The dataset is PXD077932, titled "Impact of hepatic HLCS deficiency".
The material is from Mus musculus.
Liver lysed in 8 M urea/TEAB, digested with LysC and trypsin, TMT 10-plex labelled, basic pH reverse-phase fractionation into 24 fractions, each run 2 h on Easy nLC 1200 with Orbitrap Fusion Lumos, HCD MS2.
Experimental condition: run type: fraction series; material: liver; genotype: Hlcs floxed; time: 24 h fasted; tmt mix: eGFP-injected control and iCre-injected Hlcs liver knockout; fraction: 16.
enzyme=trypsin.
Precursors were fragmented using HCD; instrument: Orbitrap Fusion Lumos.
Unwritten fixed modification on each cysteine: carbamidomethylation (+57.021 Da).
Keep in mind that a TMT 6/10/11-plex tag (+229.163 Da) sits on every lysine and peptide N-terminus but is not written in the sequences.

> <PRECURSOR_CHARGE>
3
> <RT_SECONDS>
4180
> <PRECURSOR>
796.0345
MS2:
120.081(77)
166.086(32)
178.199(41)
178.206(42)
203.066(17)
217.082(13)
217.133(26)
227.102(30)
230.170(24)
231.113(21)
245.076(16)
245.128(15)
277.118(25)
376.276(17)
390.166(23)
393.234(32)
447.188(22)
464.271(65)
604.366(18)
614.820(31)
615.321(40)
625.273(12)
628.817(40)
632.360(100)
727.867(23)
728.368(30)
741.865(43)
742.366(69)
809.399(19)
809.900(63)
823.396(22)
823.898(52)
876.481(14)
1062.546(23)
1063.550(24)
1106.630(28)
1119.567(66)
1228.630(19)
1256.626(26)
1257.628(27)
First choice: YAPAPFGEGHPEYPFSDEF
Match confidence: secure, 99%
Modifications: only the fixed ones | Formula: C111[13C]4H149N22[15N]O33 | Calculated monoisotopic mass: 2385.0793 Da | Mass error: +1.0 ppm | Bond coverage: 10 of 18 | Source protein: Aldo-keto reductase family 1, member C19 (Akr1c19, G3X9Y6) | Position in protein: 305-323 | Organism: Mus musculus
Annotated peaks:
- 120.081: imm(F)
- 166.086: y1
- 203.066: int. SD
- 217.082: int. DE-CO
- 217.133: int. PF-CO
- 227.102: int. PE
- 230.170: tag ion
- 245.076: int. DE
- 245.128: int. PF
- 277.118: y2-H2O
- 390.166: int. PEY
- 393.234: b1
- 447.188: int. PFSD
- 464.271: b2
- 604.366: a4
- 625.273: int. PFGEGH
- 628.817: b10++
- 632.360: b4
- 741.865: b12++
- 742.366: b12++ iso1
- 823.396: b13++
- 876.481: b6
- 1062.546: b8
- 1063.550: b8 iso1
- 1119.567: b9
- 1228.630: a10
- 1256.626: b10
- 1257.628: b10 iso1